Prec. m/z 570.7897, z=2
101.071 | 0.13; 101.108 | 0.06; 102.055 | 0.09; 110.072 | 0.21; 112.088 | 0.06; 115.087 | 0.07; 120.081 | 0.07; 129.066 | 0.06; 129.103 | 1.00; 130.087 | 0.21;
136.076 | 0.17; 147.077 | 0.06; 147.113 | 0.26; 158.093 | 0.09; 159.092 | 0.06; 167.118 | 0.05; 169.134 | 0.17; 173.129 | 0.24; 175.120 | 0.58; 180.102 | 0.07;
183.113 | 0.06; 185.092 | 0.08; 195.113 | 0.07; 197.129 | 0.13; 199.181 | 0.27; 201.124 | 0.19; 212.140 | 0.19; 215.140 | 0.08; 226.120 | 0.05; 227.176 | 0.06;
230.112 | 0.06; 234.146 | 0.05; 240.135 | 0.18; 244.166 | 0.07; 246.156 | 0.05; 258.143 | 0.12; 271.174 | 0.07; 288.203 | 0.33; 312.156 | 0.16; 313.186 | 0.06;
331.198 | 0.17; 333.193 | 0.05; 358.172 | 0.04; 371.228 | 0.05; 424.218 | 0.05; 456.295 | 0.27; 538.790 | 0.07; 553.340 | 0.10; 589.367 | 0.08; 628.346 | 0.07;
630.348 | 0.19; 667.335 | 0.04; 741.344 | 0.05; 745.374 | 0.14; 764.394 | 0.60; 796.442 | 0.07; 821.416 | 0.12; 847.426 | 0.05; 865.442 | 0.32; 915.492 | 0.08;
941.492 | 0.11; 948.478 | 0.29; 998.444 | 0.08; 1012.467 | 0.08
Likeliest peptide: KM[Oxidation]TPSYEIR
Certainty: 99%
Modified residues: oxidation on M2
Mass error: +0.3 ppm
Explained intensity: 35%
Bonds covered: 6 of 8
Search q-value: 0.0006
Protein match: ATP-dependent RNA helicase A (DHX9, Q08211)
Position in protein: 16-24
Protein's organism: Homo sapiens
Neutral mass: 1139.565 Da
Fragment matches: 175.120 y1 | 288.203 y2 | 667.335 y5 | 764.394 y6 | 865.442 y7 | 1012.467 y8 | 158.093 y1-NH3 | 271.174 y2-NH3 | 847.426 y7-H2O | 424.218 y7-H2O^2 | 948.478 y8-CH4SO | 212.140 b2-CH4SO | 313.186 b3-CH4SO | 101.108 a1 | 538.790 precursor-CH4SO^2 | 102.055 imm(E) | 112.088 imm(R-NH3) | 136.076 imm(Y)

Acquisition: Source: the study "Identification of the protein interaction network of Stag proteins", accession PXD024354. The sample material stems from Homo sapiens. Sample conditions: strain: HCT116 RAD21-mAID-mClover OsTIR1; material: chromatin-bound protein immunoprecipitate. The proteins were cleaved with trypsin. The spectra were recorded on Q Exactive. Charge deconvolution was applied to those fragments whose charge was readable.